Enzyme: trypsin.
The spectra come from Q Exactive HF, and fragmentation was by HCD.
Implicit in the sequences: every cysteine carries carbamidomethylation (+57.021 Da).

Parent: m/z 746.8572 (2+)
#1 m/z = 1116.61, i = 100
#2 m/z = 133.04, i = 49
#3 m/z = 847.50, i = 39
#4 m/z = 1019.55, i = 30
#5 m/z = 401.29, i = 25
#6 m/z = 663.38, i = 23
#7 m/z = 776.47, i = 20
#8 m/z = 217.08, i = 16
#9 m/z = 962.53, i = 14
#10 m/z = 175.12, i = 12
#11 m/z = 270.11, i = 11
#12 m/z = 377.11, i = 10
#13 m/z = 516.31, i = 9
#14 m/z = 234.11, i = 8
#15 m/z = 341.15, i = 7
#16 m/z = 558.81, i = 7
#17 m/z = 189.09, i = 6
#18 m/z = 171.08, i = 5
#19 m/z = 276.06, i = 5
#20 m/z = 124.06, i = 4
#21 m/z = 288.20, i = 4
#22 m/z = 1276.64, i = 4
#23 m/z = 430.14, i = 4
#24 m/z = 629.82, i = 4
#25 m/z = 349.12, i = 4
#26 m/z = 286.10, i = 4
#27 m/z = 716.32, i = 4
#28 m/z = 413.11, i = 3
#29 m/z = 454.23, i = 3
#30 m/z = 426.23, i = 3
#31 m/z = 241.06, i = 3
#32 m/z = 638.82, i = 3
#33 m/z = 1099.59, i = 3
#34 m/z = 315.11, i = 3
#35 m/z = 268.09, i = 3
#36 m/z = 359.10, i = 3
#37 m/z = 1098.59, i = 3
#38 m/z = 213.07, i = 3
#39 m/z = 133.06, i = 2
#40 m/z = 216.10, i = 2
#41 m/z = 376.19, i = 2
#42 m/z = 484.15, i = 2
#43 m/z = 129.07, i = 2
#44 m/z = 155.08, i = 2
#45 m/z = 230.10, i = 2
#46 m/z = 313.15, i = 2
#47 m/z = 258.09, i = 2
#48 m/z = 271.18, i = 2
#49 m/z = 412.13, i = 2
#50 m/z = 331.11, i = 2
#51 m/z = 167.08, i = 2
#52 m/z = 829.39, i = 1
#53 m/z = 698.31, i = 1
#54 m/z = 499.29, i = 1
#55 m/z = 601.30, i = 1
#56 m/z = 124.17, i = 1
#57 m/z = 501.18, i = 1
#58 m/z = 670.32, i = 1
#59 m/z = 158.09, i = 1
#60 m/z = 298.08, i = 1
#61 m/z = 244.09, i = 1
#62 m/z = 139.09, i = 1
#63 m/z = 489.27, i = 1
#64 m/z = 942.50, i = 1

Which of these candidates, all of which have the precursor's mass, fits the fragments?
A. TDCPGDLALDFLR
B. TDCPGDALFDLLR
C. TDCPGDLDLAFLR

Candidate B: TDCPGDALFDLLR. In terms of matched b and y ions, the counts are 12 for A, 15 for B and 11 for C.

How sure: 99%
Peak labels:
175.12,y1
288.20,y2
401.29,y3
516.31,y4
663.38,y5
776.47,y6
847.50,y7
962.53,y8
1019.55,y9
1116.61,y10
558.81,y10^2
1276.64,y11
638.82,y11^2
217.08,b2
377.11,b3
158.09,y1-NH3
271.18,y2-NH3
499.29,y4-NH3
1098.59,y10-H2O
1099.59,y10-NH3
629.82,y11-H2O^2
359.10,b3-H2O
189.09,a2
349.12,a3
155.08,PG internal
230.10,CP-CO internal
244.09,GDA internal
258.09,CP internal
270.11,PGD internal
276.06,DC internal
315.11,CPG internal
341.15,PGDA internal
376.19,LFD internal
430.14,DCPG internal
454.23,PGDAL internal
489.27,LFDL internal
133.04,C(cam) immonium